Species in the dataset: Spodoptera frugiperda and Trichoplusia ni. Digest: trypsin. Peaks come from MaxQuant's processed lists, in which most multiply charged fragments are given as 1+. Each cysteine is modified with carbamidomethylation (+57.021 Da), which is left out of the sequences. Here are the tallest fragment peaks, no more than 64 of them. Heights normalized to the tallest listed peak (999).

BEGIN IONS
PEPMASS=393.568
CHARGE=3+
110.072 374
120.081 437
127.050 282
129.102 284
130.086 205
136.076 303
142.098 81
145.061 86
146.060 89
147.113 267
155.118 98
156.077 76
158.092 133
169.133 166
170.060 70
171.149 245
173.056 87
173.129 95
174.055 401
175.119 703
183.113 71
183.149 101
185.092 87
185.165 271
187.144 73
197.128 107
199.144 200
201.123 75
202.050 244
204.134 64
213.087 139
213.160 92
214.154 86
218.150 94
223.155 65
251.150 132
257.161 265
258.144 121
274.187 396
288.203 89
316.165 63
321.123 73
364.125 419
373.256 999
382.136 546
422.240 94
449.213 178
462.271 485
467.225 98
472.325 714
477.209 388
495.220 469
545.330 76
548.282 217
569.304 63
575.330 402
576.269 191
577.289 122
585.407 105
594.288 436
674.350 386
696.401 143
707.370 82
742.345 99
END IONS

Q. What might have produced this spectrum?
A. EDHLVIVVVR - 99%

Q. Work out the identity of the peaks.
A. {"y1": 175.119, "y2": 274.187, "y3": 373.256, "y4": 472.325, "y5": 585.407, "b3": 382.136, "b4": 495.220, "b5": 594.288, "b6": 707.370, "y1-NH3": 158.092, "y2-NH3": 257.161, "b3-H2O": 364.125, "b4-H2O": 477.209, "a4": 467.225, "VV-CO internal": 171.149, "LV-CO internal": 185.165, "VV internal": 199.144, "LV internal": 213.160, "HL-CO internal": 223.155, "HL internal": 251.150, "Imm-H": 110.072}

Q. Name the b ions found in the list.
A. b3, b4, b5 and b6.